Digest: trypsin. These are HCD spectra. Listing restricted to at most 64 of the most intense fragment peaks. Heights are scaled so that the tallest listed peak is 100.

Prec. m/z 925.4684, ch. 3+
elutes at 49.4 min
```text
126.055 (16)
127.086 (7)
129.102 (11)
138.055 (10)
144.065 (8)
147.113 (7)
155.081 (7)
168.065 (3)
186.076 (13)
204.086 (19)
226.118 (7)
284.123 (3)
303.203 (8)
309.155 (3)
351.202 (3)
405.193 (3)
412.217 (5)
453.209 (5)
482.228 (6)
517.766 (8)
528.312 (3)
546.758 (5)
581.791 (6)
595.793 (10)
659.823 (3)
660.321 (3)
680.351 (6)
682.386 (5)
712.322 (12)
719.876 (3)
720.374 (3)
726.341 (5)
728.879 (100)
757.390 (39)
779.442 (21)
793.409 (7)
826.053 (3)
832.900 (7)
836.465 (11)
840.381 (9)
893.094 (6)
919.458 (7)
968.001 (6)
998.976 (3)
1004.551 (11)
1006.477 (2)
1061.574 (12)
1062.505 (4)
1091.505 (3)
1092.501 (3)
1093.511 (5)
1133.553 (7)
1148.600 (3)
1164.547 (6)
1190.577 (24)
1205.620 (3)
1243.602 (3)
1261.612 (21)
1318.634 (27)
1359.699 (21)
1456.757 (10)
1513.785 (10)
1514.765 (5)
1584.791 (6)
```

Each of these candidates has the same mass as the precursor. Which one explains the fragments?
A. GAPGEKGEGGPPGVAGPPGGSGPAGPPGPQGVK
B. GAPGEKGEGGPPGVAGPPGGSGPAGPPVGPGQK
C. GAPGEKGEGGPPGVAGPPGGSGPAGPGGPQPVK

GAPGEKGEGGPPGVAGPPGGSGPAGPPGPQGVK, candidate A. Matched b and y ions by option: 27 for A, 25 for B and 25 for C.

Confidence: 0.99
What each peak is:
m/z 728.879: y(17)++
m/z 757.390: y(18)++
m/z 1318.634: b(16)
m/z 1190.577: b(14)
m/z 1261.612: b(15)
m/z 1359.699: y(16)
m/z 779.442: y(8)
m/z 1061.574: y(12)
m/z 1004.551: y(11)
m/z 129.102: y(1)-H2O
m/z 836.465: y(9)
m/z 1513.785: y(18)
m/z 595.793: b(14)++
m/z 1456.757: y(17)
m/z 840.381: b(10)
m/z 303.203: y(3)
m/z 919.458: prec-H2O+++
m/z 147.113: y(1)
m/z 155.081: int(PG)
m/z 226.118: b(3)
m/z 127.086: int(PG-CO)
m/z 968.001: y(23)++
m/z 680.351: y(16)++
m/z 1584.791: y(19)
m/z 682.386: y(7)
m/z 412.217: int(PGEK)
m/z 726.341: b(8)
m/z 453.209: int(PPGGSG)
m/z 1205.620: y(14)
m/z 660.321: b(16)++ 13C
m/z 1148.600: y(13)
m/z 528.312: y(5)
m/z 309.155: int(GGPP)
m/z 284.123: int(PGE)
m/z 720.374: y(17)-NH3++
m/z 351.202: int(PPGV)
m/z 659.823: b(16)++
m/z 1092.501: b(13) 13C
m/z 1091.505: b(13)
m/z 1243.602: b(15)-H2O
m/z 719.876: y(17)-H2O++